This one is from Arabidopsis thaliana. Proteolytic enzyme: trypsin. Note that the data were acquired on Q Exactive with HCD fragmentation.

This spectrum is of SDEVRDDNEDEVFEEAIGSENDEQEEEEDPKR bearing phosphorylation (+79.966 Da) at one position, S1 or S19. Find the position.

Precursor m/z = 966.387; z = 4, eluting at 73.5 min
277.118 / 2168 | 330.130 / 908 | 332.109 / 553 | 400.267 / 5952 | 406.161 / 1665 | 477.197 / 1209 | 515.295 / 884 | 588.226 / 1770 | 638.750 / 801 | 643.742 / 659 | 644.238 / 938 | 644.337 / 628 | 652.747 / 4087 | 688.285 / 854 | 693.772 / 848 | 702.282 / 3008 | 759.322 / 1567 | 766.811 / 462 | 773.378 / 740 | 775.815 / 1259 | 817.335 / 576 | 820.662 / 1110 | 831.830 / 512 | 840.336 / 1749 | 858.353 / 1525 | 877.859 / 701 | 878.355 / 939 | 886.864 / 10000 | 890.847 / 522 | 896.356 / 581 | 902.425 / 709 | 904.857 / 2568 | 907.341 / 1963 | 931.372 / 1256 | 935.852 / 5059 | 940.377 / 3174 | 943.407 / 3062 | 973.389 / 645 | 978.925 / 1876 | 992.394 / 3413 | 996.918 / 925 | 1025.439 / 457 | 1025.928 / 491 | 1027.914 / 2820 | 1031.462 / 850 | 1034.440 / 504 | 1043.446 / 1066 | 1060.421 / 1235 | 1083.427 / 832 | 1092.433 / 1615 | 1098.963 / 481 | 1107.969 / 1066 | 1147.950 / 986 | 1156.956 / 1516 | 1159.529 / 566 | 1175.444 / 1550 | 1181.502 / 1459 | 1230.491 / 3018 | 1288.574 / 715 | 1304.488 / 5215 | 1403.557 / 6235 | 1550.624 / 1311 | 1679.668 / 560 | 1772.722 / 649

Position of the modification: S19. Written out: SDEVRDDNEDEVFEEAIGS(+79.97)ENDEQEEEEDPKR. The assignment to S19 agrees with b11++ at 652.747, b11+ at 1304.488 and b12+ at 1403.557, while the assignment to S1 does not.

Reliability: near certain, 99%
Ions assigned: y15-H3PO4++ 886.86, b12+ 1403.56, y3+ 400.27, b11+ 1304.49, y15++ 935.85, b11++ 652.75, y16++ 992.39, b16++ 940.38, y16-H3PO4++ 943.41, b12++ 702.28, y17++ 1027.91, b15++ 904.86, internal FE 277.12, y14++ 907.34, y17-H3PO4++ 978.93, b10++ 588.23, b14++ 840.34, internal FEE 406.16, y18++ 1092.43, y12++ 759.32, b10+ 1175.44, y14-H3PO4++ 858.35, y19++ 1156.96, b13+ 1550.62, b13++ 775.82, b8+ 931.37, b9+ 1060.42, internal FEEA 477.20, y20+++ 820.66, y18-H3PO4++ 1043.45, y19-H3PO4++ 1107.97, y19-H2O++ 1147.95, b11-NH3++ 644.24, b17++ 996.92, internal EEA 330.13, y4+ 515.30, y8+ 1031.46, b12-NH3++ 693.77, y18-H2O++ 1083.43, y6+ 773.38, y10+ 1288.57, y7+ 902.43, b11-H2O++ 643.74, y15-H3PO4+ 1772.72, y5+ 644.34, b7+ 817.34, y9+ 1159.53, b14+ 1679.67, b3+ 332.11, b14-NH3++ 831.83, b13-H2O++ 766.81, b18++ 1025.44